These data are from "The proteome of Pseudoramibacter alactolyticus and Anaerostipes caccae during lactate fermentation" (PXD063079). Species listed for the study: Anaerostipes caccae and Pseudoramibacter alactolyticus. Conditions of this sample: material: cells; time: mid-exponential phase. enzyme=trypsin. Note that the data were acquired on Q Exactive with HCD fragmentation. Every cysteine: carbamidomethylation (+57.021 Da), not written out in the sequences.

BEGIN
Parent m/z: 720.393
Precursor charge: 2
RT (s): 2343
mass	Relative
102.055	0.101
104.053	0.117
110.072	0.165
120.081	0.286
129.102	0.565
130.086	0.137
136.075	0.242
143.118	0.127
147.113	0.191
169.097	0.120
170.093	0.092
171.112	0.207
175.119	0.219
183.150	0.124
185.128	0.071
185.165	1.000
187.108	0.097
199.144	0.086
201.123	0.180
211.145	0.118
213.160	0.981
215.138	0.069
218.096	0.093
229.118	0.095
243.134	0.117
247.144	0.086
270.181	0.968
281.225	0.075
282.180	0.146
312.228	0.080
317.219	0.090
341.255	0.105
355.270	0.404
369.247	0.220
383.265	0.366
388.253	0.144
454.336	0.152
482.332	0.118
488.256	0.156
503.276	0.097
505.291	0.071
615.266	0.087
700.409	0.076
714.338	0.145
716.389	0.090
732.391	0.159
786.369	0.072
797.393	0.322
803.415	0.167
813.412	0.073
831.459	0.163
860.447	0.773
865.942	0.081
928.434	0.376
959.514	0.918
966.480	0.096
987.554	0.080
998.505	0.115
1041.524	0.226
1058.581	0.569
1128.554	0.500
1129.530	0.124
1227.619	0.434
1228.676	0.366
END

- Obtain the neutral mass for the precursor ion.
  The value is 1438.771 Da, the product of (m/z − 1.00728) and 2.

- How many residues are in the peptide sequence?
  12 amino acid residues.

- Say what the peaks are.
  y1 175.12
y4 505.29
y6 797.39
y7 928.43
y8 1041.52
y9 1128.55
y10 1227.62
b2 213.16
b3 312.23
a2 185.17
E immonium 102.06
M immonium 104.05
Y immonium 136.08

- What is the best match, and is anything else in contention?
  - IVVSLMYEMAKR - 99%
Probable second peptide in the scan: LVGLVVGSNVDAAVK (2+), giving y1 147.11, b3 270.18, y3 317.22, b4 383.27, y4 388.25, b5 482.33, y7 716.39, y9 860.45, y10 959.51, y11 1058.58